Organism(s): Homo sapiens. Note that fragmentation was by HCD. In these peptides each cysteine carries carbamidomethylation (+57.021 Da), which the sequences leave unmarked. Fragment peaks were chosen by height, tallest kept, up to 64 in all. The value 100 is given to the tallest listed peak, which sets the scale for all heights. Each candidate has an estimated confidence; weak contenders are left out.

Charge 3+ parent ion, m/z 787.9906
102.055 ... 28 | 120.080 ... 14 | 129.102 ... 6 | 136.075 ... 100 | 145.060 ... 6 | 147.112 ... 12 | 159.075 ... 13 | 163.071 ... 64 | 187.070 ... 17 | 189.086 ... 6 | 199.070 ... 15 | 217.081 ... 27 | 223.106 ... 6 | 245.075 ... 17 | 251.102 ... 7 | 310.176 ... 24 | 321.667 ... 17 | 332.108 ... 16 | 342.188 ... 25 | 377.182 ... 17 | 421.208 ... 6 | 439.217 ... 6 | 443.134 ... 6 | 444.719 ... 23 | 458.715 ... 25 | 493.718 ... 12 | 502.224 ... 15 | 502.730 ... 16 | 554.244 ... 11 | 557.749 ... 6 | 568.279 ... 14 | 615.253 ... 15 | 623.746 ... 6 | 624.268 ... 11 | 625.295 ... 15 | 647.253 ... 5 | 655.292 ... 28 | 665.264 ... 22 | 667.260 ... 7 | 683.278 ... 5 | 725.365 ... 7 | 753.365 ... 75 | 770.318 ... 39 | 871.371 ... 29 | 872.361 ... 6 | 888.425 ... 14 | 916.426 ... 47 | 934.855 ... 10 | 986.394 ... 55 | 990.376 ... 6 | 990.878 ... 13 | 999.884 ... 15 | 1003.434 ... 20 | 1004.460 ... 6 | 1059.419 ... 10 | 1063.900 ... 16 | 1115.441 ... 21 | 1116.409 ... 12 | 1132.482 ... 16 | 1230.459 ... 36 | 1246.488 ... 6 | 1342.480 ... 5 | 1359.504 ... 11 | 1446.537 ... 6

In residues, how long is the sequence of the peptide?
Length: 21 residues.

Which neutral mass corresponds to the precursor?
The neutral mass is 2360.950 Da, from (m/z − 1.00728) × 3.

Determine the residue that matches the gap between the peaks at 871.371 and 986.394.
Here the gap is 115.023, a match for aspartate (D) with its residue mass of 115.027.

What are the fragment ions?
147.112,y1 +K
310.176,y2 +Y
439.217,y3 +E
554.244,y4 +D
655.292,y5 +T
770.318,y6 +D
871.371,y7 +T
986.394,y8 +D
1115.441,y9 +E
1230.459,y10 +D
1359.504,y11 +E
1446.537,y12 +S
342.188,b4
568.279,b6 +PE
753.365,b8 +GQ
377.182,b8(2+)
916.426,b9 +Y
458.715,b9(2+)
624.268,b12(2+) +SED
129.102,y1-18
421.208,y3-18
1342.480,y11-17
493.718,b10-17(2+)
557.749,b11-18(2+)
725.365,a8
888.425,a9
159.075,int(EG-28)
187.070,int(EG)
189.086,int(SE-28)
199.070,int(SE-18)
217.081,int(SE)
223.106,int(YS-28)
245.075,int(ED)
251.102,int(YS)
332.108,int(SED)
102.055,Imm-E
136.075,Imm-Y

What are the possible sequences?
AGGRPEGQYSEDEDTDTDEYK
Estimated confidence: confident